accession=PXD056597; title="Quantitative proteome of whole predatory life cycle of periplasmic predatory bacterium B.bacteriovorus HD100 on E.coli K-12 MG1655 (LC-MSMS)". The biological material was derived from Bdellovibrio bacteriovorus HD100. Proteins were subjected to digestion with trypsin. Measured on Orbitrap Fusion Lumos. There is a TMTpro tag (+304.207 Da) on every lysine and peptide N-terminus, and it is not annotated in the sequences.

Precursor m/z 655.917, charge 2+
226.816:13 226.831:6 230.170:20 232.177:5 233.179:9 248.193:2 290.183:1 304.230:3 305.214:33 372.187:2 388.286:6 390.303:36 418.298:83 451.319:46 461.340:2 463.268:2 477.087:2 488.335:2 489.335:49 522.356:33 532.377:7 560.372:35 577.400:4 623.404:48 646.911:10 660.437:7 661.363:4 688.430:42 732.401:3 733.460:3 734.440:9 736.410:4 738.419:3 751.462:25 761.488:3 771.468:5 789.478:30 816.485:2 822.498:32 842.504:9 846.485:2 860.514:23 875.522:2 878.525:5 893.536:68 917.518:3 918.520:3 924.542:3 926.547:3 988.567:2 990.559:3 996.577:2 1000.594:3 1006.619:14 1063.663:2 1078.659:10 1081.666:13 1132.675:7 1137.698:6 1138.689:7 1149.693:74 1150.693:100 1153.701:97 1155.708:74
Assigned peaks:
y1 451.319
y2 522.356
y3 623.404
y4 751.462
y5 822.498
y6 893.536
b1 418.298
b2 489.335
b3 560.372
b4 688.430
b5 789.478
b6 860.514
y4-NH3 734.440
y6-H2O 875.522
b5-H2O 771.468
b6-H2O 842.504
a1 390.303
a2 461.340
a3 532.377
a4 660.437
a5 761.488
parent-H2O^2+ 646.911
internal AAQT 372.187
cleaved tag 305.214
Best hit: IAAQTAK (0.99)
Mods: only the fixed ones
Formula: C46[13C]14H105N11[15N]4O16
Calculated mass: 1309.8215 Da
Protein match: Transcription termination/antitermination protein NusA (nusA, Q6MMS7)
Organism: Bdellovibrio bacteriovorus
Observed mass: 1309.819 Da